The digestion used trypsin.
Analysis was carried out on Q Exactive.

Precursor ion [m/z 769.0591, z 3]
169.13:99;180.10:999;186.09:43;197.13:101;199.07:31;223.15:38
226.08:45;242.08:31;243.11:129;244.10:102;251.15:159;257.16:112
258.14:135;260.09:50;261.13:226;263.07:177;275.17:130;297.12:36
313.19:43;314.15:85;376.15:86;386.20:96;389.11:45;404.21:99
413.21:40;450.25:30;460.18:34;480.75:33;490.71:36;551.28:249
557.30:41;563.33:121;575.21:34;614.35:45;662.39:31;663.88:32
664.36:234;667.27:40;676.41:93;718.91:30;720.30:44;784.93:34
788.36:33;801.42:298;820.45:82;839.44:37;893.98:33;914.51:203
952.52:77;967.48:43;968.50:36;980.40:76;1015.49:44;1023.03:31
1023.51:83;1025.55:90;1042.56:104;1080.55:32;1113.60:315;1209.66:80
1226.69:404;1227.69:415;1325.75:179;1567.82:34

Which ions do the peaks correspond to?
y2 +QK: 275.17
y3 +E: 404.21
y4 +F: 551.28
y5 +L: 664.36
y6 +H: 801.42
y7 +I: 914.51
y8 +Q: 1042.56
y9 +A: 1113.60
y9^2: 557.30
y10 +L: 1226.69
y11 +V: 1325.75
y18^2: 1023.03
b2 +IM(ox): 261.13
b3 +D: 376.15
b6 +GSF: 667.27
b9 +ANQ: 980.40
y2-H2O: 257.16
y2-NH3: 258.14
y3-H2O: 386.20
y8-NH3: 1025.55
y10-NH3: 1209.66
y12-NH3^2: 718.91
b2-CH4SO: 197.13
b7-H2O: 720.30
b8-CH4SO: 788.36
internal AN: 186.09
internal IH-CO: 223.15
internal DGS-H2O: 242.08
internal NQ: 243.11
internal IH: 251.15
internal DGS: 260.09
internal M(ox)D: 263.07
internal LAQ: 313.19
internal ANQ: 314.15
internal ANQV: 413.21
internal AQIH: 450.25
y10 13C: 1227.69

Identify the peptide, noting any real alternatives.
IM(ox)DGSFANQVLAQIHLFEQK, 99%

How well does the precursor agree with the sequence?
Computed m/z 769.0597, giving -0.8 ppm error.

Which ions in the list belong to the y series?
y2, y3, y4, y5, y6, y7, y8, y9, y10, y11 and y18.

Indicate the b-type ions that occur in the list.
b2, b3, b6 and b9.